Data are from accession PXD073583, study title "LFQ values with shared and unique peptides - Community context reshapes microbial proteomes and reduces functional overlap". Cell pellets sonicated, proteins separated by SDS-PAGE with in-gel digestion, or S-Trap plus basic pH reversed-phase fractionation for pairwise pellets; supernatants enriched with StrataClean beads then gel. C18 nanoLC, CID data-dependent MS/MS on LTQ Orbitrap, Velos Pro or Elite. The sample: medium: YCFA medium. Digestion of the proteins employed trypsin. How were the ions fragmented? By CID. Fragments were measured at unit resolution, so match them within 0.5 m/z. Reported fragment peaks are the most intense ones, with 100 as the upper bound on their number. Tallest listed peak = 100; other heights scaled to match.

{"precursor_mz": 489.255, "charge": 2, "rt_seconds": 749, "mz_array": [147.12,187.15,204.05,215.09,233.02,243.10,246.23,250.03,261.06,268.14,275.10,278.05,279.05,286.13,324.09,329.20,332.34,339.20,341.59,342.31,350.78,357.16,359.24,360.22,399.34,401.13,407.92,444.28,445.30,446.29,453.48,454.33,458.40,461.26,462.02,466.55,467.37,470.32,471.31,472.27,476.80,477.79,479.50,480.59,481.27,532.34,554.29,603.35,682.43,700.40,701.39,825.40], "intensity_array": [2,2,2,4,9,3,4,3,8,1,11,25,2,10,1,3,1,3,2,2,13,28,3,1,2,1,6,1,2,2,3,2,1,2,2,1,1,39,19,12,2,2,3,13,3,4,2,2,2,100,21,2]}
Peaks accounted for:
147.12 → y1 +K
275.10 → y2 +K
532.34 → y5 +AEG
603.35 → y6 +A
700.40 → y7 +P
350.78 → y7^2+
278.05 → b2 +YN
261.06 → b2-17
357.16 → b3-18
250.03 → a2
701.39 → y7 M+1
Proposed sequence: YNPAAEGKK (firm)
Modifications: none
Formula: C43H68N12O14
Intensity explained: 55%
Residues the ladder does not order: Y1-N2, A5-G7